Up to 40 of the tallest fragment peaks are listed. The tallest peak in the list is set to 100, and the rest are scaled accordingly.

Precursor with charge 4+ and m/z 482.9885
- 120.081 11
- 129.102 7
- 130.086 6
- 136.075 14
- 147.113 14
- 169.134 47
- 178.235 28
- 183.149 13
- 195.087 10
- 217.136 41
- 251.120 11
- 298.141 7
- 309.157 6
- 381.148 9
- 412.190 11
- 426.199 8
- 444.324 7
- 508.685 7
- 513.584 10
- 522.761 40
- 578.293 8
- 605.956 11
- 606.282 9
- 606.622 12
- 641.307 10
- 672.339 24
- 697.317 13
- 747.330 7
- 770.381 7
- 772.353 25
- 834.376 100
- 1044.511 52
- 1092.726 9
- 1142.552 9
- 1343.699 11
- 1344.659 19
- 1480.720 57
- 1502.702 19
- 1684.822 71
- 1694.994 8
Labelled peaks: y1 (147.113); y6 (697.317); y7 (834.376); y9 (1044.511); y9 2+ (522.761); y12 2+ (672.339); y13 (1480.720); y15 (1684.822); y16 3+ (605.956); b7 (772.353); y1-H2O (129.102); y1-NH3 (130.086); a2 (217.136); internal GH (195.087); F immonium (120.081); Y immonium (136.075)
Rank 1: IMFGHGEIPLHDNYGTK - 99%
Mods: none
Chemical formula: C87H129N23O25S
Calculated monoisotopic mass: 1927.9251 Da
Source protein: GDP-fucose protein O-fucosyltransferase 2 (LOC113492331, A0A7E5VBC9)
Protein positions: 205-221
Observed mass: 1927.925 Da

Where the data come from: Organisms in this study: Spodoptera frugiperda and Trichoplusia ni. Experimental condition: strain: High Five; material: cells; extract: tryptic peptides, high pH reversed-phase prefractionated; method: MaxQuant Andromeda peak list, HCD FTMS. Cleaved with trypsin. Multiply charged fragments may be listed at their singly charged m/z, since the data were charge-deconvoluted.